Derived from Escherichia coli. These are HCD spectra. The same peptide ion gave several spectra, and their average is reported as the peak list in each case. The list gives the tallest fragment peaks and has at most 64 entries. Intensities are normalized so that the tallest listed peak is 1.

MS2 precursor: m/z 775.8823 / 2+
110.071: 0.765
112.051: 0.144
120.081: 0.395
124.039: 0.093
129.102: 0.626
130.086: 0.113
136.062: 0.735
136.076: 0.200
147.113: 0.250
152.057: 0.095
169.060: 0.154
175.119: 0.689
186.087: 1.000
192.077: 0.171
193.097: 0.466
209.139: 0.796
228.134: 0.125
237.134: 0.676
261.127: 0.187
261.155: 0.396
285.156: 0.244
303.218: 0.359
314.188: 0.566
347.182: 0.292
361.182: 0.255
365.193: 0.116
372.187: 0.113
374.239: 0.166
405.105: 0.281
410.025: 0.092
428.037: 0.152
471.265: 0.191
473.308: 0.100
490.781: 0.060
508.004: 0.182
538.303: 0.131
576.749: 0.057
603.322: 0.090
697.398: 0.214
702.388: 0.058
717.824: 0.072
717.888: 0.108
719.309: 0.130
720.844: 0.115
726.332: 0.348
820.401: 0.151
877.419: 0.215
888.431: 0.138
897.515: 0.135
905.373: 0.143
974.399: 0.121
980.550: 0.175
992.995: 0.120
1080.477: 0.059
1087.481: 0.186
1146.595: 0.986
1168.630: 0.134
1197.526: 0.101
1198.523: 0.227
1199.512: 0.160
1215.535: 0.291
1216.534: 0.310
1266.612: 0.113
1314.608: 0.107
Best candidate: ANVSTT[Phospho]TVSHVINK 85%; else ANVST[Phospho]TTVSHVINK 5%
The site of the modification is ambiguous.
Mods: phosphorylation on T6; Monoisotopic mass: 1549.7501 Da; Protein: HTH-type transcriptional repressor PurR (purR, P0ACP7); Position in protein: 11-24; Taxon: Escherichia coli
Peak identities, assuming the first:
* 110.071 = imm(H)
* 129.102 = y1-H2O
* 130.086 = y1-NH3
* 147.113 = y1
* 169.060 = b2-NH3
* 186.087 = b2
* 261.155 = y2
* 285.156 = b3
* 372.187 = b4
* 374.239 = y3
* 473.308 = y4
* 490.781 = y9-H3PO4++
* 697.398 = y6
* 897.515 = y8
* 980.550 = y9-H3PO4
* 1168.630 = y11-H3PO4
* 1266.612 = y11